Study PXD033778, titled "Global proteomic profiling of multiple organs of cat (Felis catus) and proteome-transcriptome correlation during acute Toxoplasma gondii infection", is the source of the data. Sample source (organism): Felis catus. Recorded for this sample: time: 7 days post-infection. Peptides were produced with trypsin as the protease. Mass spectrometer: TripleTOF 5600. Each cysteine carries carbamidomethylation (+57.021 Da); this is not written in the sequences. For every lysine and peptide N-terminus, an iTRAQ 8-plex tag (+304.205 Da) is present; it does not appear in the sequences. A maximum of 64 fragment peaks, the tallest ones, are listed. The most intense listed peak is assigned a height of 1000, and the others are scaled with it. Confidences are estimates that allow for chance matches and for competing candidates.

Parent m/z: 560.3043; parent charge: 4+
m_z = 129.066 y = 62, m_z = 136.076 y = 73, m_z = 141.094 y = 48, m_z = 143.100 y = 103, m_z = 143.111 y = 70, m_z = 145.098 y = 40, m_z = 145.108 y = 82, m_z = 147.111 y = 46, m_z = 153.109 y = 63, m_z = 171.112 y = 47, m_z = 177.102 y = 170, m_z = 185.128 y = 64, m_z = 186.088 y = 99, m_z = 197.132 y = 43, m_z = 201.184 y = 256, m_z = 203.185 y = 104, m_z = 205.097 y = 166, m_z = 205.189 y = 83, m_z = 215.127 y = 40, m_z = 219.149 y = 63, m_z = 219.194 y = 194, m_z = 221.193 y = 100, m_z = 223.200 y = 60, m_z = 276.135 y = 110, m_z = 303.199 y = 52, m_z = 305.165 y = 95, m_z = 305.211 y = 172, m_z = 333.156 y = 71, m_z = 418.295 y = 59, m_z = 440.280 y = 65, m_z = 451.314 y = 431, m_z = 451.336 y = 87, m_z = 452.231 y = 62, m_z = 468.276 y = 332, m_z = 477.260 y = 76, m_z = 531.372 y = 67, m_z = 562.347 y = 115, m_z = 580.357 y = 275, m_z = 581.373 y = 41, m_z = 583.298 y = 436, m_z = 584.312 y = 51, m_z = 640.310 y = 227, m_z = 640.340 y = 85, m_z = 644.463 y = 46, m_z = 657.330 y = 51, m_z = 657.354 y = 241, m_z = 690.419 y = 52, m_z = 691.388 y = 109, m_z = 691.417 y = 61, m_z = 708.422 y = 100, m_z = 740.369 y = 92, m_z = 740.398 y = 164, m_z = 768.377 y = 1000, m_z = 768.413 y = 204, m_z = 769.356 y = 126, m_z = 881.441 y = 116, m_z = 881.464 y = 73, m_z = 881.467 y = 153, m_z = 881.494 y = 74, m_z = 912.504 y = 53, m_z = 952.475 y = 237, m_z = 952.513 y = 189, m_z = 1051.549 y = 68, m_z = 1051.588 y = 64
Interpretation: YDGQIAVFGAGFQEK
Probability correct: 99%
Other possibilities: none
Calculated monoisotopic mass: 2237.1942 Da; Explained intensity: 53%; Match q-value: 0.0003; Order not shown by the fragments: G3-Q4, F8-A10, G11-F12
Peak annotations: 129.066 internal GA, 136.076 imm(Y), 171.112 internal AV, 177.102 internal FG-CO, 185.128 internal IA, 186.088 internal GQ, 205.097 internal FG, 276.135 internal FQ, 305.211 cleaved tag, 333.156 internal GFQ, 440.280 a1, 451.314 y1, 468.276 b1, 562.347 y2-H2O, 580.357 y2, 583.298 b2, 690.419 y3-H2O, 691.388 y3-NH3, 708.422 y3, 768.377 b4, 881.467 b5, 912.504 y5, 952.513 b6, 1051.588 b7